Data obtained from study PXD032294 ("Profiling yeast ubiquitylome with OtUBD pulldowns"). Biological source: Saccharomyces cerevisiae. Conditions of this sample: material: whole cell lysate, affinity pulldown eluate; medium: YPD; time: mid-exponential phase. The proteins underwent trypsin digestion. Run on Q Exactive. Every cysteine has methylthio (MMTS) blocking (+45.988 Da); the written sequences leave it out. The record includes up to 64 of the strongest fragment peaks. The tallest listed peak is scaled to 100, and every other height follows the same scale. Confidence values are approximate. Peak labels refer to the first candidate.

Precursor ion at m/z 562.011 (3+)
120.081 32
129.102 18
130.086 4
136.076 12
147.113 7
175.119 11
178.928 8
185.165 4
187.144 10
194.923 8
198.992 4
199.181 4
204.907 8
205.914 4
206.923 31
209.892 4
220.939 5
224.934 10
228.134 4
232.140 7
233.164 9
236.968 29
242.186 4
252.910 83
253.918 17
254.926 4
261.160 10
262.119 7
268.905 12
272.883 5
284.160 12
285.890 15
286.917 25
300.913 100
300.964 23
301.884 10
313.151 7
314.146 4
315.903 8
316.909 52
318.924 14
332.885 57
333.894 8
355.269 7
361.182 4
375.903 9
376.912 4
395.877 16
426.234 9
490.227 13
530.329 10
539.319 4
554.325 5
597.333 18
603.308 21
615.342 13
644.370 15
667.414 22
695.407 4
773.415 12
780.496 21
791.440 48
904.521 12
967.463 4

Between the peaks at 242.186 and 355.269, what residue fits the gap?
Observed 113.083, residue mass 113.084, matched to leucine or isoleucine (L/I).

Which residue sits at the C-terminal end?
Lysine, K.

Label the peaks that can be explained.
147.11 [y1] | 530.33 [y5] | 644.37 [y6] | 791.44 [y7] | 904.52 [y8] | 242.19 [b2] | 355.27 [b3] | 667.41 [b6] | 780.50 [b7] | 129.10 [y1-H2O] | 130.09 [y1-NH3] | 120.08 [imm. F]

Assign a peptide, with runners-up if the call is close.
1. LKIPSQLIFNAQALK (confidence 0.99)